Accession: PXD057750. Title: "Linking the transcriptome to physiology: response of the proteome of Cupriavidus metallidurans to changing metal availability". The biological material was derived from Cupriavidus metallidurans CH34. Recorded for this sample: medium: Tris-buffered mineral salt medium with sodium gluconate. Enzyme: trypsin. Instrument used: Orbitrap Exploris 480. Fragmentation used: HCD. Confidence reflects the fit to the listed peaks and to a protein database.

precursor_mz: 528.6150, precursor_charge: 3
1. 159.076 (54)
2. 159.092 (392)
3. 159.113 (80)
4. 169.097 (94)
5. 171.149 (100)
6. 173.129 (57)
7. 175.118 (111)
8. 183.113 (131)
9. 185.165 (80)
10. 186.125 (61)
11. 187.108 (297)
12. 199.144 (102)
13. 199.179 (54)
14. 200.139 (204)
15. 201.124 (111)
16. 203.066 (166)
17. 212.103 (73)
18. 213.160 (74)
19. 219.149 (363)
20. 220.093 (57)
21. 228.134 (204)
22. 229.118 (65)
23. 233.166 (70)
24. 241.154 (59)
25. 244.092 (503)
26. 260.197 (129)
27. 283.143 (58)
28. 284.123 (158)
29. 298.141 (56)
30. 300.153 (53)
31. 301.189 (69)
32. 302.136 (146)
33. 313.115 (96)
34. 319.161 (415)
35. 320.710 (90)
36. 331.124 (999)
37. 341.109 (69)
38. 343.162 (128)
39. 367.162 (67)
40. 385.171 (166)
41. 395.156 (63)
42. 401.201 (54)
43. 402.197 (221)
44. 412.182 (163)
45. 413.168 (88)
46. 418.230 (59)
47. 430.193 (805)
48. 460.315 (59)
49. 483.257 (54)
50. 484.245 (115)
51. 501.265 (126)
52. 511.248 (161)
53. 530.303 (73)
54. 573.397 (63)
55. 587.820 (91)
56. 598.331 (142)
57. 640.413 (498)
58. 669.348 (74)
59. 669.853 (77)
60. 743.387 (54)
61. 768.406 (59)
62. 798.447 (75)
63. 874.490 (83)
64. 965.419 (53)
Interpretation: VFYDK[Carbamidomethyl]DADLSLIK (prob. 40%); another sequence or form (prob. 60%)
Observed mass: 1582.823 Da
Fragment ions: 219.149 a2, 260.197 y2, 460.315 y4, 530.303 y9++, 573.397 y5, 587.820 y10++, 669.348 y11++, 669.853 y11++ isotope, 874.490 y8